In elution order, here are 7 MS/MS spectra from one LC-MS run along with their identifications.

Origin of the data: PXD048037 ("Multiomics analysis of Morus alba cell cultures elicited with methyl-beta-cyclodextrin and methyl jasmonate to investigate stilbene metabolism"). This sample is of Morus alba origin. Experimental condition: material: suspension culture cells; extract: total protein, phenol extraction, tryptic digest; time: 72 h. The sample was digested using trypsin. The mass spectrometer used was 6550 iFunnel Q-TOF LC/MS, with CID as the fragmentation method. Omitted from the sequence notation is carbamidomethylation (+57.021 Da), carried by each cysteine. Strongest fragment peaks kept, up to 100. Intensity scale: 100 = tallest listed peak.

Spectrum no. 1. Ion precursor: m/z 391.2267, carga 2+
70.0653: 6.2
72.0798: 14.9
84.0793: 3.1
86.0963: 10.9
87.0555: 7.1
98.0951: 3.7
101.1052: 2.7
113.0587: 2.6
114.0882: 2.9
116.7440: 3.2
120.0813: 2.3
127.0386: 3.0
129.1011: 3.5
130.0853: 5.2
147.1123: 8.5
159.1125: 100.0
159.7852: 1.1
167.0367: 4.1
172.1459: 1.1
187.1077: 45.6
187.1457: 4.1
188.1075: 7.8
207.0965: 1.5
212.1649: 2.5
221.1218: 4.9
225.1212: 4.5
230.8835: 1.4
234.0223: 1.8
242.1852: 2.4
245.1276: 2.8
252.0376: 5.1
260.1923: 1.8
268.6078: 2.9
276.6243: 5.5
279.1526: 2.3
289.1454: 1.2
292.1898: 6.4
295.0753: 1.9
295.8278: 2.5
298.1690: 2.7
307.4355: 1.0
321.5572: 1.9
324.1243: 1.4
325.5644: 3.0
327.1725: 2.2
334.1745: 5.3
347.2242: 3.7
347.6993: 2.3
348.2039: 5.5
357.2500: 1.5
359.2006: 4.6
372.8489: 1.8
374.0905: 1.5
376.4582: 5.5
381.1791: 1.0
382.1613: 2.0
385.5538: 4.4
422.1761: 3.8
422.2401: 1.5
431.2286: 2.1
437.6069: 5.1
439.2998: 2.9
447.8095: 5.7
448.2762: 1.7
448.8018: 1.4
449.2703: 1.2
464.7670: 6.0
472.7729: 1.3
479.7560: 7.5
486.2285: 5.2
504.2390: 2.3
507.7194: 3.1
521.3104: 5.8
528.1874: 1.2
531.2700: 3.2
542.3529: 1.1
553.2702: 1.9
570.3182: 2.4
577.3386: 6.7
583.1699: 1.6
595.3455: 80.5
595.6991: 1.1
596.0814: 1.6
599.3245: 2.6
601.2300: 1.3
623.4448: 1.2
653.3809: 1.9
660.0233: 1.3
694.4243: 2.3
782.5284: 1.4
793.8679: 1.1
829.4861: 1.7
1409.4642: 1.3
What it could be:
#1 SVFTSIK, probability 99%
Marked peaks:
ion	m/z
imm(V)	72.0798
imm(K-NH3)	84.0793
imm(L/I)	86.0963
imm(F)	120.0813
y1-H2O	129.1011
y1-NH3	130.0853
y1	147.1123
a2	159.1125
b2	187.1077
y2-H2O	242.1852
y2	260.1923
b3	334.1745
y3	347.2242
y4	448.2762
b5-H2O	504.2390
y5-H2O	577.3386
y5	595.3455
y6	694.4243

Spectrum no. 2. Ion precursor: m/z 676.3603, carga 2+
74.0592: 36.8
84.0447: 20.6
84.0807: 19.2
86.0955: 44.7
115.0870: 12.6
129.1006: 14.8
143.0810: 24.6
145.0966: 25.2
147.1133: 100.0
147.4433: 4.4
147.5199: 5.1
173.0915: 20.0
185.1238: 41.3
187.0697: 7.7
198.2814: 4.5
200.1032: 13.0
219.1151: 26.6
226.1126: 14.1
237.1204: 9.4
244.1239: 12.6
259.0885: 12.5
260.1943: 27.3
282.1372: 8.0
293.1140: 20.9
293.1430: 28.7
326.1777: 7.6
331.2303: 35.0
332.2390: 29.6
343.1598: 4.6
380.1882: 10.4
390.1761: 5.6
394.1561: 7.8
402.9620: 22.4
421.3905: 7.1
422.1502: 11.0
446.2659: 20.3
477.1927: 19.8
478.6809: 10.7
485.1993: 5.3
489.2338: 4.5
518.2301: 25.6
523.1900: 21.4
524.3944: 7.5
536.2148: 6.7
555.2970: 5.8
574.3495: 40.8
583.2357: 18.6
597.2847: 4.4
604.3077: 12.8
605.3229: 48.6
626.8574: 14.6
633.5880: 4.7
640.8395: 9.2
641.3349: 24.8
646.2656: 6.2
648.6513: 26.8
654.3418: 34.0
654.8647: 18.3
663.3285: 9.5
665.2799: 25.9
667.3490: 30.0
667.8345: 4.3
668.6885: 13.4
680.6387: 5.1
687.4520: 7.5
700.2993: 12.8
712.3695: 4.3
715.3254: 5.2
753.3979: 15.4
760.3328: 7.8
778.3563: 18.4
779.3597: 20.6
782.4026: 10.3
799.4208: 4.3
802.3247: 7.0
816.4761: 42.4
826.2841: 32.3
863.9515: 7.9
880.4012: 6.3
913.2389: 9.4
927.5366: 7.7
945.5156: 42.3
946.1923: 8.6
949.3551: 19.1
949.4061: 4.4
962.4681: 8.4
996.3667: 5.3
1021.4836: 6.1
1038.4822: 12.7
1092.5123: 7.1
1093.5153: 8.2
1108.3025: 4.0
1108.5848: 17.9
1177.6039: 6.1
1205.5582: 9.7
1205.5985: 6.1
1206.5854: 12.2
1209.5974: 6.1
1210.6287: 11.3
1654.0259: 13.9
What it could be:
#1 AATYEEIKDAIK, probability 99%
Marked peaks:
ion	m/z
imm(T)	74.0592
imm(E-H2O)	84.0447
imm(K-NH3)	84.0807
imm(L/I)	86.0955
a2	115.0870
y1-H2O	129.1006
b2	143.0810
y1	147.1133
y2	260.1943
y3	331.2303
y4	446.2659
b5-H2O	518.2301
y5	574.3495
y10²⁺	605.3229
y11²⁺	640.8395
b6	665.2799
p-H2O²⁺	667.3490
p-NH3²⁺	667.8345
y6	687.4520
b7	778.3563
y7	816.4761
y8	945.5156
b9	1021.4836
b10	1092.5123
b10 isotope	1093.5153
y9	1108.5848
a11	1177.6039
b11	1205.5985

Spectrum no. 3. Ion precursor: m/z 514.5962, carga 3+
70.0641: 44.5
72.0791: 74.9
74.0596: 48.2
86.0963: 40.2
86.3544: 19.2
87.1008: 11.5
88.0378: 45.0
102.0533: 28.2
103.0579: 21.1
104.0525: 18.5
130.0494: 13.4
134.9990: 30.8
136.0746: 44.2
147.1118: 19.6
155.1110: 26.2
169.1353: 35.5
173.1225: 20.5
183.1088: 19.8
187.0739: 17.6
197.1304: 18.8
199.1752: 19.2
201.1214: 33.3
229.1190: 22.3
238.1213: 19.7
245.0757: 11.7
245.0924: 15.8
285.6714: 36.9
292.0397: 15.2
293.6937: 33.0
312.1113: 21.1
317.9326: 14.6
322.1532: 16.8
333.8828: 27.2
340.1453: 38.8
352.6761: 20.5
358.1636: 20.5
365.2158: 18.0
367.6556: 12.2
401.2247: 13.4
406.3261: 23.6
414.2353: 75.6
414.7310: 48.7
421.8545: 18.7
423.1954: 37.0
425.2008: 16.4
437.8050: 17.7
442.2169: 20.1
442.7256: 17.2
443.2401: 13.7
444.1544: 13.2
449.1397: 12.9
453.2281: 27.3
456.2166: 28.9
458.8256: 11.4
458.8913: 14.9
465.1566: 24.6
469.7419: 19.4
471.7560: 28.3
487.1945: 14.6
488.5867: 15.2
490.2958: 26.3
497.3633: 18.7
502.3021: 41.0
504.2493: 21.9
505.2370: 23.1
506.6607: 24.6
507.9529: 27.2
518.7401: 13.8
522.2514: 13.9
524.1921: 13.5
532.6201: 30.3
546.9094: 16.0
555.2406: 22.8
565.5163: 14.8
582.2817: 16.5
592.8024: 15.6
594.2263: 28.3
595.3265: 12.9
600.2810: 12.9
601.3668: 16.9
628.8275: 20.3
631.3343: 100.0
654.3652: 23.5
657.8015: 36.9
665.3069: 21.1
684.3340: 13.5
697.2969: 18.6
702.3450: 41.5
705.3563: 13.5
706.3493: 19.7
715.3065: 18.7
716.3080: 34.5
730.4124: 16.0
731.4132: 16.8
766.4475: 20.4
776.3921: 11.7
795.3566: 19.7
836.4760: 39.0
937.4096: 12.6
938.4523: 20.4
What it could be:
#1 EVELEDPVENIGAK, probability 99%
Marked peaks:
ion	m/z
imm(P)	70.0641
imm(V)	72.0791
y1²⁺	74.0596
imm(L/I)	86.0963
imm(D)	88.0378
a1	102.0533
y1	147.1118
a2	201.1214
b2	229.1190
b3-H2O	340.1453
b3	358.1636
y8²⁺	414.2353
b4-H2O	453.2281
y9²⁺	471.7560
y5	502.3021
b5-H2O	582.2817
y11²⁺	592.8024
b5	600.2810
y6	631.3343
b6-H2O	697.2969
b6	715.3065
y7	730.4124

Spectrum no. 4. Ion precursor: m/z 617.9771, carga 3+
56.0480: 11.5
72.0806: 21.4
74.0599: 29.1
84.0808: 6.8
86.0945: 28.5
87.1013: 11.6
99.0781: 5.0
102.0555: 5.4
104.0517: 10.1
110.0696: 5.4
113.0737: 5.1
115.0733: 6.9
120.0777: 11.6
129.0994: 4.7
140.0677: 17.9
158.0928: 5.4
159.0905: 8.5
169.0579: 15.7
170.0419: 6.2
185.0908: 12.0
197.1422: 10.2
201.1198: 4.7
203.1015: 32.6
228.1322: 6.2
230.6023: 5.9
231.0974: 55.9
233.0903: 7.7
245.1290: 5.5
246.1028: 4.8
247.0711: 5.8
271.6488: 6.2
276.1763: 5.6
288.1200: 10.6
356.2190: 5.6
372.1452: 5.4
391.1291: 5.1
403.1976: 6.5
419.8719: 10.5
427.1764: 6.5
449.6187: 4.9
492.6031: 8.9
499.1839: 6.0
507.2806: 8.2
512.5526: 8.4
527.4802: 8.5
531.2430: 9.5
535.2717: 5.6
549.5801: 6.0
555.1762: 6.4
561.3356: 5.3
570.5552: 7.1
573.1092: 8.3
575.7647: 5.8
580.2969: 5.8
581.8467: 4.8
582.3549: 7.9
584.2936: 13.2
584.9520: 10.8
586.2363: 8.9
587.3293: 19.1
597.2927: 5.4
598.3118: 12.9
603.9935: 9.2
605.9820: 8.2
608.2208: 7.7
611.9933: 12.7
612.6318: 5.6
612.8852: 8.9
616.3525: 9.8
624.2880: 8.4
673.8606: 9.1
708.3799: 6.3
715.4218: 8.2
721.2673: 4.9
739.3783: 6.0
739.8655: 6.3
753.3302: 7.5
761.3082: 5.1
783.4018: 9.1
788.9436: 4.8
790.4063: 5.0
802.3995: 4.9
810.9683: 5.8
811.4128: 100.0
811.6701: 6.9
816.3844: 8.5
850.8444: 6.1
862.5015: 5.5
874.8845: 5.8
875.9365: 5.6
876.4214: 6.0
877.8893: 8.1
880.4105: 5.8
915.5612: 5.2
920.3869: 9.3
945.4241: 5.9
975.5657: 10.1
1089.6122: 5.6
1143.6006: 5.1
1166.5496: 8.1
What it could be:
#1 TEGSMDAANLFKPMLAR, probability 99%
Marked peaks:
ion	m/z
a1	74.0599
imm(K-NH3)	84.0808
imm(L/I)	86.0945
imm(E)	102.0555
imm(M)	104.0517
y1-NH3	158.0928
a2	203.1015
b2	231.0974
b3	288.1200
int. GSMD	391.1291
y16³⁺	584.2936
y5	587.3293
y11²⁺	616.3525
b12-H2O²⁺	624.2880
y12²⁺	673.8606
y6	715.4218
y13²⁺	739.3783
y15-H2O²⁺	802.3995
y15²⁺	811.4128
y7	862.5015
y16²⁺	875.9365
y8	975.5657
y9	1089.6122

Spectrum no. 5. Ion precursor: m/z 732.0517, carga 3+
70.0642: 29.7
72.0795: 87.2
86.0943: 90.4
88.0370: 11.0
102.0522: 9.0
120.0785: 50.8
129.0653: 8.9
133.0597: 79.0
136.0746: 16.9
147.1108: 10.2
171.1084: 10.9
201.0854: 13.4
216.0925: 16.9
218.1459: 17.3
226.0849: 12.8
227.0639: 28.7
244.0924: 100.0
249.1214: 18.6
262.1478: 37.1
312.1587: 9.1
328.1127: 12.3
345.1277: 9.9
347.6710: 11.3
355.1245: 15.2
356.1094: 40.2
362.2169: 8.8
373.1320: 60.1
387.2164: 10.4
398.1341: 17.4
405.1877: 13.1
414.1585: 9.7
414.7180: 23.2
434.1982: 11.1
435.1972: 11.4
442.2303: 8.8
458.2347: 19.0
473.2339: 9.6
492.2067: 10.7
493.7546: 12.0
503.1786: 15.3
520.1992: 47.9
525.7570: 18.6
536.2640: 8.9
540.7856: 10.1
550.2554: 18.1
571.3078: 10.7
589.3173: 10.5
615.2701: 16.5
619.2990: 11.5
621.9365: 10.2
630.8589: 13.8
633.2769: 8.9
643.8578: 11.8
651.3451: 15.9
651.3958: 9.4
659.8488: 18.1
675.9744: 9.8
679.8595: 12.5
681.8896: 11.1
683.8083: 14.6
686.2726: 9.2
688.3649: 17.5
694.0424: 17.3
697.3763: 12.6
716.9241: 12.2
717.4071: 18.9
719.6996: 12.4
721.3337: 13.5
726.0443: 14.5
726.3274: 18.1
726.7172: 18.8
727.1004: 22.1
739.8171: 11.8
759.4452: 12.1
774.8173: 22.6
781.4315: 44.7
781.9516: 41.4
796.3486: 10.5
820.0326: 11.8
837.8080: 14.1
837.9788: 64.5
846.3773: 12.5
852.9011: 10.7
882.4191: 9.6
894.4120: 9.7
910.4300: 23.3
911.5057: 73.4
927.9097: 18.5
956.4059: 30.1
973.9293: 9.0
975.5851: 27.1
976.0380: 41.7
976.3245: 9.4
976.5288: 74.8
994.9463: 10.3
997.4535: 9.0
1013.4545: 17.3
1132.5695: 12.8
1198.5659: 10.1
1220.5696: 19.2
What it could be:
#1 DQEFIEATREPSITFLVAK, probability 99%
Marked peaks:
ion	m/z
imm(P)	70.0642
imm(V)	72.0795
imm(L/I)	86.0943
imm(F)	120.0785
y1	147.1108
int. EA	201.0854
y2	218.1459
b2-H2O	226.0849
b2-NH3	227.0639
b2	244.0924
int. TF	249.1214
b3-H2O	355.1245
b3-NH3	356.1094
b3	373.1320
int. EATR	458.2347
a4	492.2067
b4-NH3	503.1786
b4	520.1992
b5-H2O	615.2701
y11²⁺	630.8589
b5	633.2769
y13²⁺	716.9241
p-H2O³⁺	726.0443
y14²⁺	781.4315
y15²⁺	837.9788
y16²⁺	911.5057
y9	975.5851
y17²⁺	976.0380

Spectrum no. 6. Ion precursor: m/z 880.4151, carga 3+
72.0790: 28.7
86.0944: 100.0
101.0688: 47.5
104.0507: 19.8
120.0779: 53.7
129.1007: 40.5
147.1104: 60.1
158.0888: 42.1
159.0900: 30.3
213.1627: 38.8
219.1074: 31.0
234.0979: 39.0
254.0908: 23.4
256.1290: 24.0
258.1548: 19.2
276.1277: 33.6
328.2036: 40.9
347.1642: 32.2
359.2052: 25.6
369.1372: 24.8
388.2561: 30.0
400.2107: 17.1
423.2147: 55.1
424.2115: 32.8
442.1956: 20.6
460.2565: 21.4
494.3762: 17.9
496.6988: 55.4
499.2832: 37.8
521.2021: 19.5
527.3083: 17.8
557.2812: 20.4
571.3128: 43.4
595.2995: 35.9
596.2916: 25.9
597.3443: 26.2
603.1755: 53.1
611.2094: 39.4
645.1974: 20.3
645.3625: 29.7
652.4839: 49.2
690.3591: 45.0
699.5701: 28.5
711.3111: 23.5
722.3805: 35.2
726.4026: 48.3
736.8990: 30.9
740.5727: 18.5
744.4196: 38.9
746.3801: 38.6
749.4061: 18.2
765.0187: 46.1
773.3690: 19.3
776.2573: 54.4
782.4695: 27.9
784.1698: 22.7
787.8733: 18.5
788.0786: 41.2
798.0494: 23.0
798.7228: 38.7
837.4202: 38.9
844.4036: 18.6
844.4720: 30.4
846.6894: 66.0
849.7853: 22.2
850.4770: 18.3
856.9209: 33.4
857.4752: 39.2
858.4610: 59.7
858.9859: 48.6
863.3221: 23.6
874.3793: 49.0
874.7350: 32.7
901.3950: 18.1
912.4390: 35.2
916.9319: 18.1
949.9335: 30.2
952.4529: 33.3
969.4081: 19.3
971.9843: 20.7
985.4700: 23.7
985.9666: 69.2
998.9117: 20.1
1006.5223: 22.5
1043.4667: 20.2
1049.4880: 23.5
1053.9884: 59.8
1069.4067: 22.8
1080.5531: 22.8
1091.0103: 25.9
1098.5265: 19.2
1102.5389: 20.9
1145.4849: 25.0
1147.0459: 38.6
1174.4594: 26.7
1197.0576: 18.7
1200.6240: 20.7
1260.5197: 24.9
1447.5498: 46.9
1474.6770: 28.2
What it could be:
#1 SCVWHAADFADGELKDELFCIR, probability 90%
Marked peaks:
ion	m/z
imm(V)	72.0790
imm(L/I)	86.0944
imm(F)	120.0779
imm(W)	159.0900
int. VWH	423.2147
y4	595.2995
y11²⁺	690.3591
y20³⁺	798.0494
y6	837.4202
y14²⁺	856.9209
p-NH3³⁺	874.7350
y16²⁺	949.9335
y7	952.4529
y17²⁺	985.4700
y18²⁺	1053.9884
y8	1080.5531
b10	1145.4849
y19²⁺	1147.0459
b11	1260.5197

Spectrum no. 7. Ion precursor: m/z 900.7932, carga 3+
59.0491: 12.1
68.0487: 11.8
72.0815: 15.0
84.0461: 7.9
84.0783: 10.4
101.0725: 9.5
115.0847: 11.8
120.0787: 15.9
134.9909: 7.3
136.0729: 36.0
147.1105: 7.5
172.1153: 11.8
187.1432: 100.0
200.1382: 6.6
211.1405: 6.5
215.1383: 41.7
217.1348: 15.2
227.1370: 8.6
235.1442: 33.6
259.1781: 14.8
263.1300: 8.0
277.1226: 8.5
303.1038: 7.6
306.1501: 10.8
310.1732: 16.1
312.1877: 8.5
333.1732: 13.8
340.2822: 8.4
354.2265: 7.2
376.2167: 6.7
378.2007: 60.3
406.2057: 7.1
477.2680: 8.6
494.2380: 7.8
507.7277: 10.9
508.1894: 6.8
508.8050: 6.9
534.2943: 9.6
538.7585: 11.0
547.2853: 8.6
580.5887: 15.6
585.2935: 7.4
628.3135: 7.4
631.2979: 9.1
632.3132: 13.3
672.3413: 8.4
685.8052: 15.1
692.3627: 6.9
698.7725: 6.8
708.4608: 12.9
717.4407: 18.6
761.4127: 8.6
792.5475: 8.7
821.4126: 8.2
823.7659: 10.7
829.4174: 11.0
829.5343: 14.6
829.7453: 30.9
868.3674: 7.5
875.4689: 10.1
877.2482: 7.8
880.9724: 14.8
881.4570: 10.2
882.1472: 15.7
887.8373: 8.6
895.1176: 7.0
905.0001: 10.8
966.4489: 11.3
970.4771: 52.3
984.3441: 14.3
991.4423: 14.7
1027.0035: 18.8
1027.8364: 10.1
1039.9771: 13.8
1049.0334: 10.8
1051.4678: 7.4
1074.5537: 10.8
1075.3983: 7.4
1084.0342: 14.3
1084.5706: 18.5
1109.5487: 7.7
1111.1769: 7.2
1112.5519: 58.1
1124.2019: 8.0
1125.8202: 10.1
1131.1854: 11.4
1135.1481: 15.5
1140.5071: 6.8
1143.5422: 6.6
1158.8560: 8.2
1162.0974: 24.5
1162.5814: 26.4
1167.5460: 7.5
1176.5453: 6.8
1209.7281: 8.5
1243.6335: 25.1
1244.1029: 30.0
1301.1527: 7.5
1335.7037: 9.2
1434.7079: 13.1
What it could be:
#1 TIYVGNLPSDIREWEIEDLFYK, probability 90%
Marked peaks:
ion	m/z
imm(V)	72.0815
imm(F)	120.0787
imm(Y)	136.0729
y1	147.1105
a2	187.1432
b2	215.1383
y2	310.1732
b3	378.2007
b4	477.2680
b5	534.2943
b6-NH3	631.2979
b7	761.4127
p-NH3³⁺	895.1176
y15²⁺	970.4771
y16²⁺	1027.0035
y17²⁺	1084.0342
y18²⁺	1112.5519
y19²⁺	1162.0974
y20²⁺	1243.6335